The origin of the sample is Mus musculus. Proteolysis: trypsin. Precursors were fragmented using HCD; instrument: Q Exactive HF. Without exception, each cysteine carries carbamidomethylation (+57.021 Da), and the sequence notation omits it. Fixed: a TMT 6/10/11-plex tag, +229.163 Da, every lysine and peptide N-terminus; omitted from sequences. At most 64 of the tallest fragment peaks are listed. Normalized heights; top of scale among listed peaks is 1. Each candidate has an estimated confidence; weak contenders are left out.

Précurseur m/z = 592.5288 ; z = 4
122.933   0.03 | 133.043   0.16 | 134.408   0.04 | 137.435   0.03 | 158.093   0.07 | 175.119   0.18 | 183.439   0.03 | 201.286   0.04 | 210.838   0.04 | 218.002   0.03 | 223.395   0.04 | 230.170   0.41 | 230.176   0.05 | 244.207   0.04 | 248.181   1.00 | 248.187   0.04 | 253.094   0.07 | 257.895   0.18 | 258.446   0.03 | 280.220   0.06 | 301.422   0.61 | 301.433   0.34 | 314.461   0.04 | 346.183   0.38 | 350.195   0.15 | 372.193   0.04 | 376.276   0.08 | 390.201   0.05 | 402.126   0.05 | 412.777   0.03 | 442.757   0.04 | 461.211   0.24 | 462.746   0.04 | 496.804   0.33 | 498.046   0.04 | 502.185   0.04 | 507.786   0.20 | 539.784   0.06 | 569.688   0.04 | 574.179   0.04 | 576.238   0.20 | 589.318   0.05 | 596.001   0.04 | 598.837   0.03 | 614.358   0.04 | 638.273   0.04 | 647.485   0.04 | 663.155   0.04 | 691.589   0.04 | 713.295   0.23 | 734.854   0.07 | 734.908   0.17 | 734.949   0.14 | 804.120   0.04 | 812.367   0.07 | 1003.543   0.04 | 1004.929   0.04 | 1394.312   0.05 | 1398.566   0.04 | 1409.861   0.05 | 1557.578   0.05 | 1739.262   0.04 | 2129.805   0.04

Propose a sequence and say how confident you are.
KM[Oxidation]GGDDVM[Oxidation]ACVHDDNGR (99%)

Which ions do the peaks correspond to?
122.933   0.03 [?] | 133.043   0.16 [immonium C(cam)] | 134.408   0.04 [?] | 137.435   0.03 [?] | 158.093   0.07 [y1-NH3] | 175.119   0.18 [y1] | 183.439   0.03 [?] | 201.286   0.04 [?] | 210.838   0.04 [?] | 218.002   0.03 [?] | 223.395   0.04 [?] | 230.170   0.41 [cleaved tag] | 230.176   0.05 [?] | 244.207   0.04 [?] | 248.181   1.00 [?] | 248.187   0.04 [?] | 253.094   0.07 [?] | 257.895   0.18 [?] | 258.446   0.03 [?] | 280.220   0.06 [?] | 301.422   0.61 [?] | 301.433   0.34 [?] | 314.461   0.04 [?] | 346.183   0.38 [y3] | 350.195   0.15 [?] | 372.193   0.04 [?] | 376.276   0.08 [?] | 390.201   0.05 [?] | 402.126   0.05 [int DDNG] | 412.777   0.03 [?] | 442.757   0.04 [?] | 461.211   0.24 [y4] | 462.746   0.04 [?] | 496.804   0.33 [?] | 498.046   0.04 [?] | 502.185   0.04 [?] | 507.786   0.20 [?] | 539.784   0.06 [b6^2] | 569.688   0.04 [?] | 574.179   0.04 [?] | 576.238   0.20 [y5] | 589.318   0.05 [b7^2] | 596.001   0.04 [?] | 598.837   0.03 [?] | 614.358   0.04 [?] | 638.273   0.04 [?] | 647.485   0.04 [?] | 663.155   0.04 [?] | 691.589   0.04 [?] | 713.295   0.23 [y6] | 734.854   0.07 [?] | 734.908   0.17 [?] | 734.949   0.14 [?] | 804.120   0.04 [?] | 812.367   0.07 [y7] | 1003.543   0.04 [?] | 1004.929   0.04 [?] | 1394.312   0.05 [?] | 1398.566   0.04 [?] | 1409.861   0.05 [?] | 1557.578   0.05 [?] | 1739.262   0.04 [?] | 2129.805   0.04 [?]

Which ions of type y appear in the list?
y1, y3, y4, y5, y6 and y7.

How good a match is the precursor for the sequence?
Expected m/z 592.5278; deviation +1.8 ppm.

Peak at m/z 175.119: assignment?
You are looking at y1 at m/z 175.119, which corresponds to the last residue (R), charge 1+.

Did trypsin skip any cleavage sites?
Number missed: 1, directly after K1.